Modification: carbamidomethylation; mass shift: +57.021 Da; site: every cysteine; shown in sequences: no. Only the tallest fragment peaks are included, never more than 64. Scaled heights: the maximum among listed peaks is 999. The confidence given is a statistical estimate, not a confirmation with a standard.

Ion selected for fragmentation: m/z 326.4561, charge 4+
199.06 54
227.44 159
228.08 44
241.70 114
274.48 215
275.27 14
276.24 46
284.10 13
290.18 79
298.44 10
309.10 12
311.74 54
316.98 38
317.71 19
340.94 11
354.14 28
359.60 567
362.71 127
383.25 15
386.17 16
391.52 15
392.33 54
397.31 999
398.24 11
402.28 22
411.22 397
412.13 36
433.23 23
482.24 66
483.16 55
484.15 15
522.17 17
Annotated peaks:
y7 2+	362.71
y8 3+ +P	274.48
y10 3+ +RV	359.60
y11 3+ +L	397.31
b4	482.24
b4 2+	241.70
a2	199.06
y8 2+ or b8 2+	411.22
Candidates:
- LLRVPAGLAQHK, 99%
Elemental formula: C59H103N19O14 | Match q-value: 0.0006 | Protein: Decorin (Dcn, P28654) | Organism: Mus musculus

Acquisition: The sample was sourced from Mus musculus. The digesting enzyme was trypsin. Source instrument: LTQ Orbitrap Velos. Low-resolution MS/MS; allow 0.5 m/z on fragment masses.